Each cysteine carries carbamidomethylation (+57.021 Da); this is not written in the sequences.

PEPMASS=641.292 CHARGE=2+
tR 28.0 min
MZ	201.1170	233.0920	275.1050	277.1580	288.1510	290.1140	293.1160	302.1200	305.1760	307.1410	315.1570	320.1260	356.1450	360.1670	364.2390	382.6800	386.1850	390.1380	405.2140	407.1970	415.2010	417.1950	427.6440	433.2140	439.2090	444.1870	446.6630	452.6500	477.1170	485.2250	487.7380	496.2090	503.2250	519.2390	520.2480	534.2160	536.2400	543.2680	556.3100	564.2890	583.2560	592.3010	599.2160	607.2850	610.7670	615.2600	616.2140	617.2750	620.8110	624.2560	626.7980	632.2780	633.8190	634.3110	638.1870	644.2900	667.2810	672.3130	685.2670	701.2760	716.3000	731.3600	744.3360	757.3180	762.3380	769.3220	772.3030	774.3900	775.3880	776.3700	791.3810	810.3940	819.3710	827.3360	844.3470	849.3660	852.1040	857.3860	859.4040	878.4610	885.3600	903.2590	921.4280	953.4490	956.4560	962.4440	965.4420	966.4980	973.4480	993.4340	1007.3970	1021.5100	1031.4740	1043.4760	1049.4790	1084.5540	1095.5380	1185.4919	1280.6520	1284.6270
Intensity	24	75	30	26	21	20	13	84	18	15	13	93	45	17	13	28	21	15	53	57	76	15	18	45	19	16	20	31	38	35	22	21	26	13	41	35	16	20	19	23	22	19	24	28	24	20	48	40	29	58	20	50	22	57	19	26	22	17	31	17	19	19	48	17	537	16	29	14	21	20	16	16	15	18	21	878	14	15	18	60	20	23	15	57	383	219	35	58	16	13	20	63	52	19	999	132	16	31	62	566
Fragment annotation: 407.1970 [y3], 536.2400 [y4], 762.3380 [y6], 849.3660 [y7], 962.4440 [y8], 1049.4790 [y9], 233.0920 [b2], 320.1260 [b3], 433.2140 [b4], 520.2480 [b5], 744.3360 [y6-H2O], 1031.4740 [y9-H2O], 302.1200 [b3-H2O], 415.2010 [b4-H2O], 857.3860 [b8-H2O], 405.2140 [a4], 632.2780 [p-H2O++], 356.1450 [int(PEE)]
Peptide candidates:
#1 TMSISPEEMEK 0.99
Formula: C52H88N12O21S2; Monoisotopic mass: 1280.5628 Da; Cleavages seen: 6 of 10; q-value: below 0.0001; Protein match: KDO2-lipid IV(A) lauroyltransferase (SAMN05444388_11431, A0A1M5UKN0); Protein positions: 83-93; Taxon: Flavobacterium johnsoniae; Neutral mass: 1280.569 Da

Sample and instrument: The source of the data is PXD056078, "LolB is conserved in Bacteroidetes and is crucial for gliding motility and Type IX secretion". Organism(s): Flavobacterium johnsoniae. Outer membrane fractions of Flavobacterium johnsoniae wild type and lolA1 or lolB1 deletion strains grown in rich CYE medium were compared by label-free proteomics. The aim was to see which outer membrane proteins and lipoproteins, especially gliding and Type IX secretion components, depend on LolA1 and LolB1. Proteolysis was carried out with trypsin. Source instrument: timsTOF Pro.